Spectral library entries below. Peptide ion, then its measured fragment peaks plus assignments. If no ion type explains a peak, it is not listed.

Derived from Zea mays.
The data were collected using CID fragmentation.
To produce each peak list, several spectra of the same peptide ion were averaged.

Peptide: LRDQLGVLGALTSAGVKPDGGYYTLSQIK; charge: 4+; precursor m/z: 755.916
260.194(12) <y2>
317.143(11) <internal TSAG>
342.193(13) <b6++>
391.727(23) <b7++>
398.201(6) <internal KPDG>
426.743(8) <y7++>
439.757(4) <b8-NH3++>
448.268(13) <b8++>
475.284(34) <y4>
476.781(56) <b9++>
512.299(54) <b10++>
568.841(24) <b11++>
588.366(18) <y5>
598.364(6) <a5>
610.357(9) <b12-H2O++>
619.363(32) <b12++>
626.357(11) <b5>
653.876(12) <b13-H2O++>
671.334(10) <y12++>
683.378(63) <b6>
689.412(33) <y6>
735.382(16) <y13++>
751.412(13) <precursor-H2O++++>
751.661(26) <precursor-NH3++++>
751.912(20) <precursor-NH3++++ M+1>
782.447(100) <b7>
813.426(44) <y15++>
848.946(31) <y16++>
852.475(16) <y7>
892.460(55) <y17++>
895.531(26) <b8>
942.986(65) <y18++>
952.549(26) <b9>
995.592(12) <a10>
999.526(22) <y19++>
1023.588(54) <b10>
1063.556(26) <y21++>
1085.084(10) <b22++>
1108.675(7) <a11>
1136.675(8) <b11>
1341.662(20) <y12>
How sure: 99%

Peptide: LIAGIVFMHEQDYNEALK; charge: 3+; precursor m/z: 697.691
199.177(7) <a2>
227.172(6) <b2>
355.228(5) <b4>
574.309(4) <y5>
623.779(8) <y10++>
689.298(6) <y11++>
737.372(8) <y6>
762.832(13) <y12++>
812.366(20) <y13++>
852.398(4) <y7>
868.907(6) <y14++>
897.418(28) <y15++>
924.430(5) <y16-NH3++>
932.936(100) <y16++>
980.458(7) <y8>
989.477(9) <y17++>
1109.497(7) <y9>
1246.555(6) <y10>
How sure: 99%

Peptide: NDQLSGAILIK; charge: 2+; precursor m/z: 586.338
355.226(13) <internal GAIL>
358.135(19) <b3>
373.281(10) <y3>
471.216(16) <b4>
557.394(11) <y5>
614.411(21) <y6>
669.267(8) <b7-NH3>
701.442(100) <y7>
814.535(58) <y8>
815.527(28) <y8 M+1>
895.458(7) <b9-NH3>
925.567(16) <y9-NH3>
926.557(7) <y9-NH3 M+1>
942.583(20) <y9>
How sure: 99%